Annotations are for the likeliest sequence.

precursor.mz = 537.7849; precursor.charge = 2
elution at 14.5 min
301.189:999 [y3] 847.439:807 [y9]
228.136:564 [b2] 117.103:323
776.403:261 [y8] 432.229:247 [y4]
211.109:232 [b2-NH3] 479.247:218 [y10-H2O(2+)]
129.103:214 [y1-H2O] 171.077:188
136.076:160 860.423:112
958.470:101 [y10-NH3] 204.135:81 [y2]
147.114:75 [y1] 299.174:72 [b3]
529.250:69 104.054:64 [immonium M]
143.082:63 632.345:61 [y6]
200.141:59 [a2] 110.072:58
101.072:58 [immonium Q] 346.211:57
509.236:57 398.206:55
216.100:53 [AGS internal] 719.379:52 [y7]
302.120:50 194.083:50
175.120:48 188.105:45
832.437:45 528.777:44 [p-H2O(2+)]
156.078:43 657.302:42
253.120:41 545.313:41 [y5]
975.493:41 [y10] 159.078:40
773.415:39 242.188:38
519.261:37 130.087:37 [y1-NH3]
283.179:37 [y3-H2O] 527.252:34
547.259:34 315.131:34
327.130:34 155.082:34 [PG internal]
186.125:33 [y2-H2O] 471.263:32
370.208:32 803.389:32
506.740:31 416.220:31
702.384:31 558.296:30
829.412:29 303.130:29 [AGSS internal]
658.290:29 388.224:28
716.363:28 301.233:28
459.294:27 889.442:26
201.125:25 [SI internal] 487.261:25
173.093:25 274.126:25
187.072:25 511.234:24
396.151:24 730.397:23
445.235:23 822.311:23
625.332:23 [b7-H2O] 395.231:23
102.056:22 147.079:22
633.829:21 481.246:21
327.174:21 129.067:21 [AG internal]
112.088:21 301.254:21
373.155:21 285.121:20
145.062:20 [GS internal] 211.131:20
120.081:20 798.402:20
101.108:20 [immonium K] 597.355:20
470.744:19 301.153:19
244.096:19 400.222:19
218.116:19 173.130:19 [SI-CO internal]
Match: VQAGSSIMPGK
Confidence: 90%
Lower-ranked matches: none in contention
Chemical formula: C45H79N13O15S
Theoretical neutral mass: 1073.5539 Da
Intensity explained: 62%
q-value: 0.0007
Protein: Aspartate ammonia-lyase (SAMN02745219_01262, A0A1M6ENG9)

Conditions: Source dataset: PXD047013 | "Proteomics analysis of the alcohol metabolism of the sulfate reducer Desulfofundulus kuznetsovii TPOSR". The sample was taken from Desulfofundulus sp. TPOSR. Conditions of this sample: strain: TPOSR (DSM 110707); genome: GCF_011393055.1; material: cells; treatment: methanol (20 mM) as electron donor; time: mid-exponential phase. Peptides were generated by digestion with trypsin. Instrument: Orbitrap Exploris 480; fragmentation: HCD.